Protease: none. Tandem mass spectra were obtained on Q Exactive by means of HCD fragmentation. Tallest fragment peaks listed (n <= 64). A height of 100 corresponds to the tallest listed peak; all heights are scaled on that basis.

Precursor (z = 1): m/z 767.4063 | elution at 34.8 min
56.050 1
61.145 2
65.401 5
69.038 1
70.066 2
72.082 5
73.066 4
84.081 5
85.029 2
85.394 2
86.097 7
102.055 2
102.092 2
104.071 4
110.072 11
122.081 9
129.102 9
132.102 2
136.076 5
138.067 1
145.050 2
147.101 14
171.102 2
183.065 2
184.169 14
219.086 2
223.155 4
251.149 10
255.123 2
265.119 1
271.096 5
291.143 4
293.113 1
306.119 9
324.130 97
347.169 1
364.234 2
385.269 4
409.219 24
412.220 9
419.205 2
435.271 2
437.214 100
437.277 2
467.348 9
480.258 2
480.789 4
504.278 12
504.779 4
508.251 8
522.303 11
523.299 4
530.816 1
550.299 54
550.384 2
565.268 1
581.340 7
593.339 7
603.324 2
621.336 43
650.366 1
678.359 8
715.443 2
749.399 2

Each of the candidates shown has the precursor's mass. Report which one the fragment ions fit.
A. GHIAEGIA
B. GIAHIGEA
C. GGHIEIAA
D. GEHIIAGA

Choice D, GEHIIAGA. The b and y ions that match come to 3 for A, 1 for B, 1 for C and 6 for D.

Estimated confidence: firm, 99%
Peak annotations: y_6 (581.340) | b_3 (324.130) | b_4 (437.214) | b_5 (550.299) | b_6 (621.336) | b_7 (678.359) | b_4-H2O (419.205) | b_6-H2O (603.324) | a_4 (409.219) | a_5 (522.303) | a_6 (593.339) | a_7 (650.366) | prec-H2O (749.399) | internal HI-CO (223.155) | internal HI (251.149) | internal HII (364.234) | internal HIIA (435.271) | imm L/I (86.097) | imm E (102.055) | imm H (110.072)